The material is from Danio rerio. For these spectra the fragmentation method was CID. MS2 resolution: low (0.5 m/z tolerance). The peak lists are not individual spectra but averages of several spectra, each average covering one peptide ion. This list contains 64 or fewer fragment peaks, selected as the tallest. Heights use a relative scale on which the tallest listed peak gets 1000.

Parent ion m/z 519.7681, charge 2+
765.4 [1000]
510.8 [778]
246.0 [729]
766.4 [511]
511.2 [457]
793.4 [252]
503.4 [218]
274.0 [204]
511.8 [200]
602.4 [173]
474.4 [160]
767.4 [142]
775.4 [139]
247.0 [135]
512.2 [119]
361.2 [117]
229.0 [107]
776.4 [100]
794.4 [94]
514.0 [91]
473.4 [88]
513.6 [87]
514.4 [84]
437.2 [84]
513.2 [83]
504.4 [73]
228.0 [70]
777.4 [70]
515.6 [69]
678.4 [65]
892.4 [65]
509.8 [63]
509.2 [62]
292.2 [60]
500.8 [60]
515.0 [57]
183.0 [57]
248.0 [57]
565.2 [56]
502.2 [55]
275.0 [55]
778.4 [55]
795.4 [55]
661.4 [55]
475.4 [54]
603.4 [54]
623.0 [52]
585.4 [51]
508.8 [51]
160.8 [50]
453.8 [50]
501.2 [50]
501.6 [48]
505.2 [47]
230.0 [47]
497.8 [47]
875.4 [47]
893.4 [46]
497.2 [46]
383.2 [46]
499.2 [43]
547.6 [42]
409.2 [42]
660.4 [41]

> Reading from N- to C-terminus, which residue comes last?
Lysine (K)

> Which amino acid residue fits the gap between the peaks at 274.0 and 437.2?
The interval measures 163.2 and matches tyrosine (Y), residue mass 163.1.

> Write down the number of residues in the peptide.
Its length is 8 residues.

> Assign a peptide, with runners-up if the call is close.
C[+57.0215]IYQLDVK
P(correct): 0.99

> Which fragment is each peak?
361.2 y3, 474.4 y4, 602.4 y5, 765.4 y6, 383.2 y6(2+), 274.0 b2, 437.2 b3, 565.2 b4, 678.4 b5, 793.4 b6, 892.4 b7, 585.4 y5-NH3, 660.4 b5-H2O, 661.4 b5-NH3, 775.4 b6-H2O, 875.4 b7-NH3, 409.2 a3, 246.0 a2 or y2, 510.8 parent-H2O(2+), 475.4 y4 M+1, 603.4 y5 M+1, 766.4 y6 M+1, 794.4 b6 M+1, 893.4 b7 M+1

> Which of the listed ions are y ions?
y3, y4, y5 and y6.